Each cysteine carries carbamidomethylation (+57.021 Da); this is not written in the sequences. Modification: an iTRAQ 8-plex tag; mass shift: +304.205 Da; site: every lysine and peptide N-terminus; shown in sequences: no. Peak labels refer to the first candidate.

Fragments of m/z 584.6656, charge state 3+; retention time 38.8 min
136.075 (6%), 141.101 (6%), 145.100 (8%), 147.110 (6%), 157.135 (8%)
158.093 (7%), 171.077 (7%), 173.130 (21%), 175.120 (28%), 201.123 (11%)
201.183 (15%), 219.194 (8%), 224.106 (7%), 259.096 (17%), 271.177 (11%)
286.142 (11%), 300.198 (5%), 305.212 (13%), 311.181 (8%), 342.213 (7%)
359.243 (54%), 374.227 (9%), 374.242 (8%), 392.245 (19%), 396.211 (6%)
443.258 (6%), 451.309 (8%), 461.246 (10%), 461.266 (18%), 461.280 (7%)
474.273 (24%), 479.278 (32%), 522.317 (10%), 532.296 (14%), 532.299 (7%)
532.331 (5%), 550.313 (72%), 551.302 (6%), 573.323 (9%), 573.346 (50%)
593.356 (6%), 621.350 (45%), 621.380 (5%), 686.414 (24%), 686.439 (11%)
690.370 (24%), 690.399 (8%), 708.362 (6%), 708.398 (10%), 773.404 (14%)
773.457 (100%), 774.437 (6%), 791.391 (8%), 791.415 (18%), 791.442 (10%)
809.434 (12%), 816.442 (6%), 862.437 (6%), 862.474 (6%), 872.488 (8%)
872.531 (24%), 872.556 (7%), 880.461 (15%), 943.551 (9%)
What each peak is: 175.120 [y1 +R] | 359.243 [y3 +AI] | 474.273 [y4 +D] | 573.346 [y5 +V] | 686.414 [y6 +I] | 773.457 [y7 +S] | 872.531 [y8 +V] | 943.551 [y9 +A] | 392.245 [b1 +S] | 479.278 [b2 +S] | 550.313 [b3 +A] | 621.350 [b4 +A] | 809.434 [b6 +ST] | 880.461 [b7 +A] | 158.093 [y1-NH3] | 271.177 [y2-NH3] | 342.213 [y3-NH3] | 461.266 [b2-H2O] | 532.299 [b3-H2O] | 690.370 [b5-H2O] | 791.415 [b6-H2O] | 522.317 [a3] | 593.356 [a4] | 173.130 [int SI-CO] | 201.123 [int SI] | 286.142 [int VDA] | 305.212 [intact tag]
Top candidate: SSAASTAVSIVDAIR
ID confidence: 0.99
Mods: only the fixed ones | Formula: C67[13C]7H130N21[15N]O26 | Theoretical neutral mass: 1750.9732 Da | Error: +1.0 ppm | Explained intensity: 69% | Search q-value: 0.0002 | Observed mass: 1750.975 Da | Order not shown by the fragments: S5-T6, A13-I14

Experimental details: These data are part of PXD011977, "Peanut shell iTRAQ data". Organism: Arachis hypogaea. Experimental condition: run type: fraction series; material: shell; extract: high-pH reversed-phase peptide fraction; itraq channels: mixed treatment conditions. Peptides were produced with trypsin as the protease. These spectra were measured on TripleTOF 5600.